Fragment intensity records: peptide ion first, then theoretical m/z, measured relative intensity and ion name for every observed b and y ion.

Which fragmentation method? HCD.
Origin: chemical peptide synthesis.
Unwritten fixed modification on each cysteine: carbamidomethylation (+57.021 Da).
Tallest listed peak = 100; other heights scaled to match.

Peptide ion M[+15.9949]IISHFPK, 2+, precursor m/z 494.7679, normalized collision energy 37
147.113	31	y1
244.166	100	y2
261.127	28	b2
308.166	2	y5++
364.708	5	y6++
374.211	15	b3
391.234	42	y3
421.250	1	y7++
461.243	15	b4
528.293	10	y4
615.325	35	y5
728.409	42	y6
745.370	2	b6
841.493	6	y7

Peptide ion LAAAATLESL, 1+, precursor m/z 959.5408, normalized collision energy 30
132.102	14	y1
185.128	41	b2
219.134	18	y2
256.166	92	b3
327.203	100	b4
348.177	24	y3
398.240	49	b5
499.287	84	b6
612.372	18	b7
741.414	14	b8
828.446	14	b9
846.457	16	y9

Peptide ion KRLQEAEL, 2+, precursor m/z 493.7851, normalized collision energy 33
132.102	63	y1
261.145	8	y2
263.677	7	b4++
285.203	13	b2
328.198	16	b5++
363.716	53	b6++
398.287	5	b3
428.238	63	b7++
526.346	34	b4
655.389	77	b5
726.426	99	b6
855.468	100	b7
858.468	6	y7

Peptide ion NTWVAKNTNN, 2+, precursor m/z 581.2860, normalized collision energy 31
133.061	26	y1
216.098	75	b2
247.104	14	y2
402.177	42	b3
458.238	5	b8++
462.194	9	y4
473.741	3	y8++
501.246	14	b4
515.259	2	b9++
524.265	3	y9++
590.289	28	y5
661.326	100	y6
700.378	4	b6
760.395	81	y7
814.421	11	b7
915.468	4	b8
946.474	47	y8
1029.511	5	b9

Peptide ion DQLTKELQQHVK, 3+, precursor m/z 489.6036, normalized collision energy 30
147.113	24	y1
244.093	70	b2
246.181	14	y2
357.177	3	b3
358.185	2	b6++
376.724	3	y6++
383.240	12	y3
441.246	7	y7++
505.293	36	y8++
511.299	13	y4
555.817	64	y9++
611.315	3	b10++
612.359	100	y10++
639.357	14	y5
715.362	7	b6
752.441	15	y6
828.446	2	b7
881.484	23	y7
1009.579	6	y8
1110.627	2	y9

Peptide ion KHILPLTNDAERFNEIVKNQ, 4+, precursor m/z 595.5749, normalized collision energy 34
147.076	63	y1
195.111	6	y3++
197.132	3	b5+++
244.645	2	y4++
246.668	6	b4++
261.119	88	y2
266.161	34	b2
295.195	74	b5++
351.737	14	b6++
379.245	63	b3
389.214	100	y3
402.261	14	b7++
459.282	3	b8++
488.283	69	y4
492.329	98	b4
516.795	5	b9++
589.382	22	b5
601.367	9	y5
629.990	6	y16+++
638.836	25	y10++
674.354	43	y11++
702.466	45	b6
731.868	38	y12++
788.889	38	y13++
803.514	11	b7
825.442	5	b14++
839.413	28	y14++
889.963	9	b15++
895.955	3	y15++